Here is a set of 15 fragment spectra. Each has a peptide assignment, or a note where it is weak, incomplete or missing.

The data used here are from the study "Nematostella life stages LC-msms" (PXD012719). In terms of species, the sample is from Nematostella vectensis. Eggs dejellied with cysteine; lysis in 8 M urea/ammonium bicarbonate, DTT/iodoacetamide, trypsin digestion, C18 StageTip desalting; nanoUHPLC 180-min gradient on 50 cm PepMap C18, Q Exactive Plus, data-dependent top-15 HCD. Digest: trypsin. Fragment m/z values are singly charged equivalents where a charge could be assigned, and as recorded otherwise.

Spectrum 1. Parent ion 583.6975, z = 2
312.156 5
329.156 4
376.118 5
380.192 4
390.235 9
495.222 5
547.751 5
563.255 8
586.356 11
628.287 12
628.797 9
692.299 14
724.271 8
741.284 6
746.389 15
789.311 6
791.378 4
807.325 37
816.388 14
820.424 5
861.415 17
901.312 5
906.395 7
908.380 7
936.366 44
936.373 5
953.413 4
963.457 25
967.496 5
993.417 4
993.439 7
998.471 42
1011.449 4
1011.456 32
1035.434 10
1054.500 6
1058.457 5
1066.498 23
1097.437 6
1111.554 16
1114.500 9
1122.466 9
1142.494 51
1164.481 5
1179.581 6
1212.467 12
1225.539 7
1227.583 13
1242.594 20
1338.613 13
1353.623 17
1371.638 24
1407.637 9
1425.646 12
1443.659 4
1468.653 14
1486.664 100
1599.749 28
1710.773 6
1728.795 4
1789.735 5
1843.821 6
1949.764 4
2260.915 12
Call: unknown

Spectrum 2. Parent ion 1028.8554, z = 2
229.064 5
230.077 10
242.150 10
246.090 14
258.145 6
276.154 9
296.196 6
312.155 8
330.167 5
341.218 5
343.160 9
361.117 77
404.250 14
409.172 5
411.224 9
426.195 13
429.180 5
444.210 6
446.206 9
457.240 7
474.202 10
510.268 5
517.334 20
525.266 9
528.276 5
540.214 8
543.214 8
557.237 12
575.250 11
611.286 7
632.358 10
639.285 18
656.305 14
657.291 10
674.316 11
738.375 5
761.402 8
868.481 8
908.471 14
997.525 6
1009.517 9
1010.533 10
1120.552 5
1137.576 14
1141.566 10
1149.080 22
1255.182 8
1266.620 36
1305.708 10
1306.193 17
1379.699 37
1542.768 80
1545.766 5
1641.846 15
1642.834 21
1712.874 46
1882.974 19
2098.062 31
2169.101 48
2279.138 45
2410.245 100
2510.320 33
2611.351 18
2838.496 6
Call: no reliable match

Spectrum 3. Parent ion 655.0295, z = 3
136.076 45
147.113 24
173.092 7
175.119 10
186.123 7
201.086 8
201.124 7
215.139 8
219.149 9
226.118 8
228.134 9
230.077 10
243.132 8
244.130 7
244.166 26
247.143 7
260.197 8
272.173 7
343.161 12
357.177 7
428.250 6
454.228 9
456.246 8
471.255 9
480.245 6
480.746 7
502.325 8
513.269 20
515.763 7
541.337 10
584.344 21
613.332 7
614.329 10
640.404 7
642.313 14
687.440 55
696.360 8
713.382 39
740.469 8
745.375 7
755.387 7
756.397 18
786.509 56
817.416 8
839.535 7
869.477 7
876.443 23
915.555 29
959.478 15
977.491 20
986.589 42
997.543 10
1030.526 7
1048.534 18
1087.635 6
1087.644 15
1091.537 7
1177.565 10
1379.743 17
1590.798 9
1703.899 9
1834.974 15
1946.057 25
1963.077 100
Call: VKIISM(ox)GNAEVGKSC(cam)IIK
Reliability: tentative, 40%
Explained peaks:
m/z 147.113: y1 +K
m/z 260.197: y2 +I
m/z 1590.798: b15
m/z 1963.077: precursor

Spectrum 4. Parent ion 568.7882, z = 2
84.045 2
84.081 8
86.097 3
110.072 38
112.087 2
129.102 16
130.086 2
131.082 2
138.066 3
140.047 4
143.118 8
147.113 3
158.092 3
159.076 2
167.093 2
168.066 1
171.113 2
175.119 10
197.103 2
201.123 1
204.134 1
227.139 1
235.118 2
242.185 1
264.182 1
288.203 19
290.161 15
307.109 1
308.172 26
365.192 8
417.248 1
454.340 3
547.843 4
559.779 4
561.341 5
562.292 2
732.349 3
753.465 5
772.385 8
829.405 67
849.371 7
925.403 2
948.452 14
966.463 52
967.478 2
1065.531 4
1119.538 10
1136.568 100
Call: unknown

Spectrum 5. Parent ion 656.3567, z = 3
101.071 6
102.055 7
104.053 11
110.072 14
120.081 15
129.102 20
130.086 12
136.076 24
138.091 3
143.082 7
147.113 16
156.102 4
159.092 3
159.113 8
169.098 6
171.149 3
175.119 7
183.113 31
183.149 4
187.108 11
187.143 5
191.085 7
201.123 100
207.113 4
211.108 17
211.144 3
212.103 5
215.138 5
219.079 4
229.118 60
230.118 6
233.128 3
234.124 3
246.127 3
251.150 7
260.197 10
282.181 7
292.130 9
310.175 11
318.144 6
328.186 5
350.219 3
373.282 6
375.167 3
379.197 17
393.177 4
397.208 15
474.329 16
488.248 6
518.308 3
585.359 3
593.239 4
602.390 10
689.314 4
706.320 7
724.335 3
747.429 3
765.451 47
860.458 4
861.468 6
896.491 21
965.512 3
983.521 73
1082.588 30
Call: unassigned

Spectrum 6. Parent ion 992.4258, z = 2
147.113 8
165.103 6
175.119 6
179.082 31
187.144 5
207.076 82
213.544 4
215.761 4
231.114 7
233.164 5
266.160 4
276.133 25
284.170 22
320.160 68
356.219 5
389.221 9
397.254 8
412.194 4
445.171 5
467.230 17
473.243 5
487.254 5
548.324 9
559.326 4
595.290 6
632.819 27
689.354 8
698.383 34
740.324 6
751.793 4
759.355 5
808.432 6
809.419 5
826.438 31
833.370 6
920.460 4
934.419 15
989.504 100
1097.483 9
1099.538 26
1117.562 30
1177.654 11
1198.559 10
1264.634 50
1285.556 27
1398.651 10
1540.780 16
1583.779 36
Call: no confident match

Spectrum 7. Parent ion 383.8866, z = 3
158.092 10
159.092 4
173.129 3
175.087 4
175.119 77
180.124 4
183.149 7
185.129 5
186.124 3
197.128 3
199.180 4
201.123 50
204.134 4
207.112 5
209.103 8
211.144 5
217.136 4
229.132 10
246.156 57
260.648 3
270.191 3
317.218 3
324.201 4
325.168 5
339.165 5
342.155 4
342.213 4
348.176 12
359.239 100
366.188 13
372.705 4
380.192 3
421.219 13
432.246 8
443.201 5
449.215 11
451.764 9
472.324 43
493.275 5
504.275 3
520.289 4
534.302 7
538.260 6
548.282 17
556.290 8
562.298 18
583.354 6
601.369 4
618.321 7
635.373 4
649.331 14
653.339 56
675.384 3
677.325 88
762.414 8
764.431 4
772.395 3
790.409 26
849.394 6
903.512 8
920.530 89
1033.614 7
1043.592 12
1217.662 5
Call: no reliable match

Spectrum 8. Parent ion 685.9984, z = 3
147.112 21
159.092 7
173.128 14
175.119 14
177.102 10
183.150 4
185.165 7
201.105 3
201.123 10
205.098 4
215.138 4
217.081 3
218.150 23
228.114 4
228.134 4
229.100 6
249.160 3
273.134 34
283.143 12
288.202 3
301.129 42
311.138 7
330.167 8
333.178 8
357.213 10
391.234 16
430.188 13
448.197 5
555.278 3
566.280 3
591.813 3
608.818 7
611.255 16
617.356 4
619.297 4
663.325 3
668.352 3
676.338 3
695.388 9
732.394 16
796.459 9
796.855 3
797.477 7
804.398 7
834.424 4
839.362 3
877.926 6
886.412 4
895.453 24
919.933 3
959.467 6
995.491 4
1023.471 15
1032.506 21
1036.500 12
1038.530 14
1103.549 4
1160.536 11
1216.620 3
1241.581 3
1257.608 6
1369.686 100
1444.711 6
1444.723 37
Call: not identified

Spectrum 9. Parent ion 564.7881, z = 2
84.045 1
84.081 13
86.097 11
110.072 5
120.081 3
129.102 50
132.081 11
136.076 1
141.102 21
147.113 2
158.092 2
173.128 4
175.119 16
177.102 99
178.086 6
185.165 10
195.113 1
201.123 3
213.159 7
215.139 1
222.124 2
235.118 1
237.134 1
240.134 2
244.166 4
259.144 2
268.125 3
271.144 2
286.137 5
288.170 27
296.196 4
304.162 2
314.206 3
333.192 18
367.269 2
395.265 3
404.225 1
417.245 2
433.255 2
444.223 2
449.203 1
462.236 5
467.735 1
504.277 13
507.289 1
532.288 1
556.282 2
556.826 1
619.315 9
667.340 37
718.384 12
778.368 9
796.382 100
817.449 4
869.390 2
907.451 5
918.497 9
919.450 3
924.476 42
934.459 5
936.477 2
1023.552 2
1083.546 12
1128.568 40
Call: none found

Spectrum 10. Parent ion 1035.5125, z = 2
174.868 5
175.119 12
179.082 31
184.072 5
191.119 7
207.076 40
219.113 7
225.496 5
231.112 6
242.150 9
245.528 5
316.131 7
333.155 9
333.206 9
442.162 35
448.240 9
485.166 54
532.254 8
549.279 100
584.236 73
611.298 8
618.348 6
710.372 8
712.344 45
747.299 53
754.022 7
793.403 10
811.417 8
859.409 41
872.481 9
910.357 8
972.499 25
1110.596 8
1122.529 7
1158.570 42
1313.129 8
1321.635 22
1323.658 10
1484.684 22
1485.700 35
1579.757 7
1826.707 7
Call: unassigned

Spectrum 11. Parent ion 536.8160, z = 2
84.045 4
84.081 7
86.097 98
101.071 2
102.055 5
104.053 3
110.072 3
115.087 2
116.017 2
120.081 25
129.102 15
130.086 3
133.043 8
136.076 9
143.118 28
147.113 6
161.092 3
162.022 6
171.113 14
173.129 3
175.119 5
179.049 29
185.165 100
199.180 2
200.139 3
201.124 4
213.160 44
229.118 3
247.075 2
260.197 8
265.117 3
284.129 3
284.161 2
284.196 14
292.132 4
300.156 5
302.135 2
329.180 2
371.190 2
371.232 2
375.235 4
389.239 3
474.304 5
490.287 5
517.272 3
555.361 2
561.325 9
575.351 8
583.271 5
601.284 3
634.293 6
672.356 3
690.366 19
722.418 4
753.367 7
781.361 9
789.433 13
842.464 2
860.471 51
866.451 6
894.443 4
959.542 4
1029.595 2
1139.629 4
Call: IVAVRWNSK
Reliability: speculative, 30%
Explained peaks:
m/z 147.113: y1 +K
m/z 690.366: y5
m/z 789.433: y6 +V
m/z 860.471: y7 +A
m/z 959.542: y8 +V
m/z 213.160: b2 +IV
m/z 284.196: b3 +A
m/z 129.102: y1-H2O
m/z 130.086: y1-NH3
m/z 672.356: y5-H2O
m/z 842.464: y7-H2O
m/z 185.165: a2
m/z 143.118: int VA-CO
m/z 171.113: int VA
m/z 84.081: imm K-NH3
m/z 86.097: imm L/I

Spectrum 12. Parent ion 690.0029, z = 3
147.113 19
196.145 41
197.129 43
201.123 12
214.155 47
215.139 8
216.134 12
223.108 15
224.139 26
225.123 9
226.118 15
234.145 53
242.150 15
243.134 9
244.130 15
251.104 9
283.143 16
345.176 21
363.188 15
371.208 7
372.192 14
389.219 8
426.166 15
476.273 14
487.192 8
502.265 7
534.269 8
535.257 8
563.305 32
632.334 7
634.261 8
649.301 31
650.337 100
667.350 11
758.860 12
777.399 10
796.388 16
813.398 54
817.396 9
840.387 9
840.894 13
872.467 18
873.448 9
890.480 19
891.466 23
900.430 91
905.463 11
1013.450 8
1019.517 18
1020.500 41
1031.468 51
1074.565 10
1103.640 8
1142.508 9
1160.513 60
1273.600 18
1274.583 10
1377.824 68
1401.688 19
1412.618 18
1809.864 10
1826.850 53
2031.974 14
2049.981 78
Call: QLFVEFEGEQGIDEGGVSK
Reliability: tentative, 55%
Explained peaks:
m/z 147.113: y1 +K
m/z 234.145: y2 +S
m/z 840.387: y16²⁺
m/z 1826.850: y17 +F
m/z 242.150: b2 +QL
m/z 389.219: b3 +F
m/z 216.134: y2-H2O
m/z 224.139: b2-H2O
m/z 225.123: b2-NH3
m/z 371.208: b3-H2O
m/z 372.192: b3-NH3
m/z 214.155: a2
m/z 840.894: y16²⁺ iso1

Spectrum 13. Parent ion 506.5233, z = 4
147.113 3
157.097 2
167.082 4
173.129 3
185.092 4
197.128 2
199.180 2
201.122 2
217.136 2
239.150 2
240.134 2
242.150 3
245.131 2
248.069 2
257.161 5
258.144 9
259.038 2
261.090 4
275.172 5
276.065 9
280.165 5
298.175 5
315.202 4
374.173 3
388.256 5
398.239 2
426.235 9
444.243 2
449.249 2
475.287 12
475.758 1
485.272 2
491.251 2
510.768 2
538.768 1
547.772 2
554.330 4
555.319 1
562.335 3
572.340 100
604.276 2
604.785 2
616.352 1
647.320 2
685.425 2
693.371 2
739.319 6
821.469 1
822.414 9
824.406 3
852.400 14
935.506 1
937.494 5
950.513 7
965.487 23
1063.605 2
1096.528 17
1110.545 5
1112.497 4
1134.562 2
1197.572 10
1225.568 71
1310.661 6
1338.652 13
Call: DC(cam)KPTHLLMEIIPSLQK
Reliability: firm, 99%
Cleavages seen: 12 of 16; Protein's organism: Nematostella vectensis
Explained peaks:
m/z 147.113: y1 +K
m/z 275.172: y2 +Q
m/z 388.256: y3 +L
m/z 475.287: y4 +S
m/z 572.340: y5 +P
m/z 685.425: y6 +I
m/z 276.065: b2 +DC(cam)
m/z 739.319: b6
m/z 852.400: b7 +L
m/z 965.487: b8 +L
m/z 1096.528: b9 +M
m/z 1225.568: b10 +E
m/z 1338.652: b11 +I
m/z 257.161: y2-H2O
m/z 258.144: y2-NH3
m/z 554.330: y5-H2O
m/z 248.069: a2
m/z 824.406: a7
m/z 937.494: a8
m/z 1197.572: a10
m/z 1310.661: a11
m/z 157.097: int PS-CO
m/z 167.082: int PS-H2O
m/z 173.129: int SL-CO
m/z 185.092: int PS
m/z 201.122: int SL
m/z 217.136: int LM-CO
m/z 242.150: int LQ
m/z 245.131: int LM
m/z 261.090: int ME
m/z 280.165: int IPS-H2O
m/z 298.175: int IPS
m/z 374.173: int LME
m/z 426.235: int PSLQ
m/z 449.249: int PTHL
m/z 562.335: int PTHLL
m/z 693.371: int PTHLLM

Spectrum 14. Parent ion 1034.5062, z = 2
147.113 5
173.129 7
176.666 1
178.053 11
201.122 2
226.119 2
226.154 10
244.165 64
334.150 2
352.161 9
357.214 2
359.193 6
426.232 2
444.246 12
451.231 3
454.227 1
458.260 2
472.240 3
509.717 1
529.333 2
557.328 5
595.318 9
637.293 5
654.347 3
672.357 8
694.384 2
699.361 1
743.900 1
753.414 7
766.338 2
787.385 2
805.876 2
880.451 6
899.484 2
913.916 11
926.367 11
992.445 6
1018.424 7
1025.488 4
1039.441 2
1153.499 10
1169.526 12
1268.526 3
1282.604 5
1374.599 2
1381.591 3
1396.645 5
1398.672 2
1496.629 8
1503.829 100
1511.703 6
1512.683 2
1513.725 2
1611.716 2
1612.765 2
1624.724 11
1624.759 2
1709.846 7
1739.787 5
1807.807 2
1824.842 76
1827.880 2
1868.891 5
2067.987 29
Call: SIKDLDNIC(cam)EGEVHVDPK
Reliability: firm, 99%
Cleavages seen: 14 of 17; Protein's organism: Nematostella vectensis
Explained peaks:
m/z 147.113: y1 +K
m/z 244.165: y2 +P
m/z 359.193: y3 +D
m/z 458.260: y4 +V
m/z 595.318: y5 +H
m/z 694.384: y6 +V
m/z 880.451: y8 +GE
m/z 1169.526: y10 +C(cam)E
m/z 1282.604: y11 +I
m/z 1396.645: y12 +N
m/z 1624.759: y14 +LD
m/z 1739.787: y15 +D
m/z 201.122: b2 +SI
m/z 444.246: b4 +KD
m/z 557.328: b5 +L
m/z 672.357: b6 +D
m/z 899.484: b8 +NI
m/z 805.876: b14²⁺
m/z 1824.842: b16 +VD
m/z 226.154: y2-H2O
m/z 426.232: b4-H2O
m/z 654.347: b6-H2O
m/z 1807.807: b16-NH3
m/z 173.129: a2
m/z 529.333: a5
m/z 1025.488: precursor-H2O²⁺
m/z 2067.987: precursor
m/z 352.161: int HVD
m/z 357.214: int IKD
m/z 451.231: int VHVD
m/z 472.240: int KDLD

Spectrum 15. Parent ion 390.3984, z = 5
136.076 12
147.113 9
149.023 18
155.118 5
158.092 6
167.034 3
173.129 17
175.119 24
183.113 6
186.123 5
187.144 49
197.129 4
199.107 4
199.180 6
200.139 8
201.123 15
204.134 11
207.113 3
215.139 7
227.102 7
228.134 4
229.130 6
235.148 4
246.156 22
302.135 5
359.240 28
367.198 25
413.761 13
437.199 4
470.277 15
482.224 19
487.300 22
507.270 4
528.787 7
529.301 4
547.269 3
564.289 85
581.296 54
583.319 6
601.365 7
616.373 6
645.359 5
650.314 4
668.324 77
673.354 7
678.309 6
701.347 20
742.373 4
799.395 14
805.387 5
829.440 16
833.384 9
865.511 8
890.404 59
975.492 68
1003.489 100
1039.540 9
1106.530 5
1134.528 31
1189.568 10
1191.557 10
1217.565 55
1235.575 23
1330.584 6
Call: HRIEHC(cam)GLMTPEQIAR
Reliability: firm, 99%
Cleavages seen: 10 of 15
Explained peaks:
m/z 175.119: y1 +R
m/z 246.156: y2 +A
m/z 359.240: y3 +I
m/z 487.300: y4 +Q
m/z 673.354: b5
m/z 833.384: b6 +C(cam)
m/z 890.404: b7 +G
m/z 1003.489: b8 +L
m/z 1134.528: b9 +M
m/z 1235.575: b10 +T
m/z 158.092: y1-NH3
m/z 229.130: y2-NH3
m/z 470.277: y4-NH3
m/z 1217.565: b10-H2O
m/z 645.359: a5
m/z 805.387: a6
m/z 975.492: a8
m/z 1106.530: a9